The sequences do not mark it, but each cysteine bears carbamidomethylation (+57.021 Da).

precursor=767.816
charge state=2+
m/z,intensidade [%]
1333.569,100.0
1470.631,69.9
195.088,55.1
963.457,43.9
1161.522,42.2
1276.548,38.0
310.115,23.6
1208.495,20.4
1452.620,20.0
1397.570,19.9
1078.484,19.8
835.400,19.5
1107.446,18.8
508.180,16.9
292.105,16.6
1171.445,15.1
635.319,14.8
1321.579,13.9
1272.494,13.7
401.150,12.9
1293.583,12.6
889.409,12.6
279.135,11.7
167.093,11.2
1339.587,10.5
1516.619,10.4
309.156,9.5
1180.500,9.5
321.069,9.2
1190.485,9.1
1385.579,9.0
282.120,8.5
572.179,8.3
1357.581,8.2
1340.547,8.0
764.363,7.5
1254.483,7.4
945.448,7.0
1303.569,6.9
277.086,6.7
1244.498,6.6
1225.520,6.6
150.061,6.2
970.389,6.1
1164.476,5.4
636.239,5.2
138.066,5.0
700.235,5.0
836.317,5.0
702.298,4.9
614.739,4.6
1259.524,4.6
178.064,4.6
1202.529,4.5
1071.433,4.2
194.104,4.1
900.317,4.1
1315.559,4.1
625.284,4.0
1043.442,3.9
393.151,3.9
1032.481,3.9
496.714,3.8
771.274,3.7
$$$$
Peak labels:
150.061: y1
635.319: y5
764.363: y6
835.400: y7
963.457: y8
1078.484: y9
1225.520: y10
1340.547: y11
1397.570: y12
195.088: b2
310.115: b3
572.179: b5
700.235: b6
771.274: b7
900.317: b8
1171.445: b10
1272.494: b11
1385.579: b12
945.448: y8-H2O
1161.522: y10-CH4SO
1208.495: y10-NH3
1276.548: y11-CH4SO
1333.569: y12-CH4SO
292.105: b3-H2O
393.151: b4-CH4SO
508.180: b5-CH4SO
636.239: b6-CH4SO
836.317: b8-CH4SO
1107.446: b10-CH4SO
1254.483: b11-H2O
1321.579: b12-CH4SO
167.093: a2
282.120: a3
1244.498: a11
1357.581: a12
Putative peptide: HGDM[Oxidation]DQAERDTIM (secure, 99%)
Share of listed intensity explained: 69%; Backbone bonds with an ion: 11 of 12; Taxon: Caenorhabditis elegans; Observed mass: 1533.617 Da; Termini: one end was not made by the enzyme; Order not fixed by the main ion series: R9-D10

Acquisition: Derived from Caenorhabditis elegans. Sample details: strain: syp-4::ha(ie29); gfp::cosa-1(meIs8); genotype: HA-tagged SYP-4, GFP-tagged COSA-1; material: meiotic nuclei from germline; time: young adult (48 hours after L1); medium: peptone-enriched nematode growth medium with E. coli OP50; treatment: bait: anti-HA antibody (SYP-4::HA); extract: anti-HA immunoprecipitation, in-gel digestion. The digesting enzyme was chymotrypsin.